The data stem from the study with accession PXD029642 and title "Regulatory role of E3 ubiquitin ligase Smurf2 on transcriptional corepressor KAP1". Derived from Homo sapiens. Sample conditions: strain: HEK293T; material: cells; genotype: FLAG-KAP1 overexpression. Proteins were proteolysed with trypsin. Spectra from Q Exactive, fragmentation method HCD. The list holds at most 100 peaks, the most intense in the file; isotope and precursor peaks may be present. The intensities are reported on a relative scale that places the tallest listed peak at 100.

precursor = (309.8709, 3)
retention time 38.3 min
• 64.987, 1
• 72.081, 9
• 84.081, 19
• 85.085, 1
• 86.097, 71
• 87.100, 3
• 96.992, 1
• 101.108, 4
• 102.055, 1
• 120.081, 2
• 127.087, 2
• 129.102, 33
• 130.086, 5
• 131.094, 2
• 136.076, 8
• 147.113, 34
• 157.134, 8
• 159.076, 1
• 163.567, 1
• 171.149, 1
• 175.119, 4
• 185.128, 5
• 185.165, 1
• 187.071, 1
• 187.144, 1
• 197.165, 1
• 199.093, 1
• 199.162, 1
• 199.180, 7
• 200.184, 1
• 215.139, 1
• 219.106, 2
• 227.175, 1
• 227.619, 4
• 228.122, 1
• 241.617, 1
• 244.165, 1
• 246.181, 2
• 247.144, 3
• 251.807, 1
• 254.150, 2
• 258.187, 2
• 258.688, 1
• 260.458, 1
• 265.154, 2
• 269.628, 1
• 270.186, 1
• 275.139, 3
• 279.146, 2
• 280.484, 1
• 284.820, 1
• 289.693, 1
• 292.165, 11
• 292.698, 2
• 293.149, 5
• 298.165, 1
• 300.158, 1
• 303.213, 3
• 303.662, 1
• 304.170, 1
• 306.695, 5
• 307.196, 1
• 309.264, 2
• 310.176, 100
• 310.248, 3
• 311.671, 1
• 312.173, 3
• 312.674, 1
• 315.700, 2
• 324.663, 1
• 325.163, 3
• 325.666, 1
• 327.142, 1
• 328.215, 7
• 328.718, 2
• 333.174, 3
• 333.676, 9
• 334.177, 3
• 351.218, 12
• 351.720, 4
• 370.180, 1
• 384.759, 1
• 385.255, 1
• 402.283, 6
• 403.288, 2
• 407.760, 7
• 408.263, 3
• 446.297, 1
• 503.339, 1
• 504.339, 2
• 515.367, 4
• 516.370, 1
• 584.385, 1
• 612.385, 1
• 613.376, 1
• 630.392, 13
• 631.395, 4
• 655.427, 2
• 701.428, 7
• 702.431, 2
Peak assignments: y1 = 175.119, y2 = 303.213, y3 = 402.283, y4 = 515.367, y4 2+ = 258.187, y5 = 630.392, y5 2+ = 315.700, y6 = 701.428, y6 2+ = 351.218, y7 2+ = 407.760, b2 = 227.175, y3-NH3 = 385.255, y5-H2O = 612.385, y5-H2O 2+ = 306.695, a2 = 199.180, int LA-CO = 157.134, int AS(fo)-CO = 159.076, int LA = 185.128, int AS(fo) = 187.071, imm(V) = 72.081, imm(K-NH3) = 84.081, imm(L/I) = 86.097, imm(K) = 101.108, imm(K-NH3) 13C = 85.085, imm(L/I) 13C = 87.100, a2 13C = 200.184, y4 2+ 13C = 258.688, y5-H2O 2+ 13C = 307.196, y6 2+ 13C = 351.720, y3 13C = 403.288, y7 2+ 13C = 408.263, y4 13C = 516.370, y5 13C = 631.395, y6 13C = 702.431
First choice: LLAS(fo)LVKR
ID confidence: 90%
Precursor mass error: -0.5 ppm
Explained intensity: 43%
Backbone bonds with an ion: 7 of 7
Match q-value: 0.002
Protein match: Transcription intermediary factor 1-beta (TRIM28, Q13263)
Observed mass: 926.591 Da
Residues the ladder does not order: none